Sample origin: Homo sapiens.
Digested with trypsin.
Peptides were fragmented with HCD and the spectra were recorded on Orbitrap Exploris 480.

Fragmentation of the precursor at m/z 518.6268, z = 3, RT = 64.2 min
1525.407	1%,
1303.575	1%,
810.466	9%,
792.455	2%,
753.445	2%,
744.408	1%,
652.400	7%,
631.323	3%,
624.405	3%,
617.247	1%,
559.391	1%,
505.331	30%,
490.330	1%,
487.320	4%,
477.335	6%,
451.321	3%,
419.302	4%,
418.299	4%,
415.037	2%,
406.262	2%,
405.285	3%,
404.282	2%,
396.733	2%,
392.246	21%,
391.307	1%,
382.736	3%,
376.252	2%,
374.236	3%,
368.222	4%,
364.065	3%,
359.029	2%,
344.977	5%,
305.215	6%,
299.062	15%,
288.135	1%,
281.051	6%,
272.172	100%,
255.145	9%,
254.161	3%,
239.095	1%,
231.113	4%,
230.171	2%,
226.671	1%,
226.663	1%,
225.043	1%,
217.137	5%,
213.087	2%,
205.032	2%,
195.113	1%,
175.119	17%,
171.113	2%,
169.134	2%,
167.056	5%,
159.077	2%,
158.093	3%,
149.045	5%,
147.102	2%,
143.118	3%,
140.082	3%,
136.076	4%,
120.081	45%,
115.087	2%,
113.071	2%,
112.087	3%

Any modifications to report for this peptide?
Yes, the peptide carries a TMTpro tag on the N-terminus.

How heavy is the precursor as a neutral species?
With 1.00728 as the proton mass, (m/z − 1.00728) × 3 = 1552.859 Da.

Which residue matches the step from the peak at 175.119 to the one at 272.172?
Subtraction gives 97.053, which matches the residue mass of proline (P) (97.053).

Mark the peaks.
y1 at 175.12, y2 at 272.17, y5 at 631.32, y6 at 744.41, b1 at 392.25, b2 at 505.33, b3 at 652.40, b4 at 753.45, b5 at 810.47, y1-NH3 at 158.09, y2-H2O at 254.16, y2-NH3 at 255.15, b2-H2O at 487.32, b5-H2O at 792.46, a2 at 477.34, a3 at 624.41, internal-GL-CO at 143.12, internal-TG at 159.08, internal-GL at 171.11, internal-DP at 213.09, immonium R-NH3 at 112.09, immonium F at 120.08, whole tag at 305.22

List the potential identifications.
#1 [+304.2071]-SIFTGLMIDPR, 99%

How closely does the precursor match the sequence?
Calc. m/z 518.6275, error -1.4 ppm.

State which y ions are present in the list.
y1, y2, y5 and y6.

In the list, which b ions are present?
b1, b2, b3, b4 and b5.

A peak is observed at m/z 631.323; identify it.
m/z 631.323: y5, the last 5 residues (MIDPR), charge 1+.